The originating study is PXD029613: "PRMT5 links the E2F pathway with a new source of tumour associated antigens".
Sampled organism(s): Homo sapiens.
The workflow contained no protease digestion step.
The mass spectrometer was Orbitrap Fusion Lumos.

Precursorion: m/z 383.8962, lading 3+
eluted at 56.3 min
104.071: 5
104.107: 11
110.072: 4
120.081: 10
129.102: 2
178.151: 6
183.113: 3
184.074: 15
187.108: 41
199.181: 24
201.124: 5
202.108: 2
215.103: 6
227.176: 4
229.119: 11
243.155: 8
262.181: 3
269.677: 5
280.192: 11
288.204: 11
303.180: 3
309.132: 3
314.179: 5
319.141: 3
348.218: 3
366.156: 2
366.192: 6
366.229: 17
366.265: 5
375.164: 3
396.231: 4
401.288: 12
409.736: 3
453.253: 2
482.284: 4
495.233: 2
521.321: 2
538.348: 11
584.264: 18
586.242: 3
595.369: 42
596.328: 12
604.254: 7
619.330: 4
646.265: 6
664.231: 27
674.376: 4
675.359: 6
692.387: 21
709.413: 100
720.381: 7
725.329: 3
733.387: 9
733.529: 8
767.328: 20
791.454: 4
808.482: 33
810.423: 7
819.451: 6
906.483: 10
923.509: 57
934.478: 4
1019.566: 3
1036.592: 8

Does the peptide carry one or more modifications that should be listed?
No, there is none to report.

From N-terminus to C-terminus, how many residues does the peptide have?
Length: 10 residues.

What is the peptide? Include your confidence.
LLDVNGHIRL (confident)

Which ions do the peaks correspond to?
709.413 = y6 | 923.509 = y8 | 595.369 = y5 | 187.108 = internal-DV-CO | 808.482 = y7 | 199.181 = a2 | 692.387 = y6-NH3 | 401.288 = y3 | 229.119 = internal-LD | 288.204 = y2 | 538.348 = y4 | 906.483 = y8-NH3 | 1036.592 = y9 | 215.103 = internal-DV | 366.192 = b7-H2O^2+ | 269.677 = y4^2+ | 201.124 = internal-LD-CO | 110.072 = imm. H | 227.176 = b2 | 396.231 = y7-NH3^2+ | 791.454 = y7-NH3 | 309.132 = internal-NGH | 1019.566 = y9-NH3 | 521.321 = y4-NH3 | 453.253 = y8-H2O^2+

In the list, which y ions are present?
y2, y3, y4, y5, y6, y7, y8 and y9.

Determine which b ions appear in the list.
b2.

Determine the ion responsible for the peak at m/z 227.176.
m/z 227.176 = b2; the first 2 residues (LL), charge 1+.